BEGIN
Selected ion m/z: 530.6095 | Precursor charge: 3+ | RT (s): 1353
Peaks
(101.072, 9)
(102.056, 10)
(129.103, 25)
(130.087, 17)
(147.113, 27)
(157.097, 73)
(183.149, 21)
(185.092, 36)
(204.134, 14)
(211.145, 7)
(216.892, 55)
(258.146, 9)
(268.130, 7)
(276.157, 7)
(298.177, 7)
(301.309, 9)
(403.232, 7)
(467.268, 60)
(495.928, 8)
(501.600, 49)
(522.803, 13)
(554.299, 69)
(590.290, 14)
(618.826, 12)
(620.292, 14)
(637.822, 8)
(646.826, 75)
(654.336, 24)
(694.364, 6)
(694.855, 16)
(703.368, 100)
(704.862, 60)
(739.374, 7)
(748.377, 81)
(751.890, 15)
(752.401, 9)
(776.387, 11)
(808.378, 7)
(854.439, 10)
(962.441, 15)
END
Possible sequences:
1) SPLLRSQSTSEQEK, near certain, 99%
Mass error: +0.6 ppm
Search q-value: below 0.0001
From protein: Breakpoint cluster region protein (Bcr, Q6PAJ1)
Residues: 296-309
Taxon: Mus musculus
Measured neutral mass: 1588.807 Da
Stretches of unproven order: R5-Q7, S8-T9, S10-Q12
Assigned peaks: 101.072: imm. Q | 102.056: imm. E | 129.103: y1-18 | 130.087: y1-17 | 147.113: y1 | 157.097: a2 | 183.149: int. PL-28 | 185.092: b2 | 211.145: int. PL | 258.146: y2-18 | 276.157: y2 | 298.177: b3 | 501.600: y13(3+) | 590.290: y10(2+) | 620.292: y5 | 637.822: y11-18(2+) | 646.826: y11(2+) | 694.364: y12-18(2+) | 694.855: y12-17(2+) | 703.368: y12(2+) | 751.890: y13(2+) | 808.378: y7

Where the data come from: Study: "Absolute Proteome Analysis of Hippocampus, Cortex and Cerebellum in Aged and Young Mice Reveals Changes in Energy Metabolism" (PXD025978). The biological source of the sample is Mus musculus. Sample details: strain: C57BL/10J; extract: SDS lysate, MED FASP LysC and trypsin digest. Proteins were proteolysed with trypsin. Tandem mass spectra were obtained on Q Exactive HF by means of HCD fragmentation.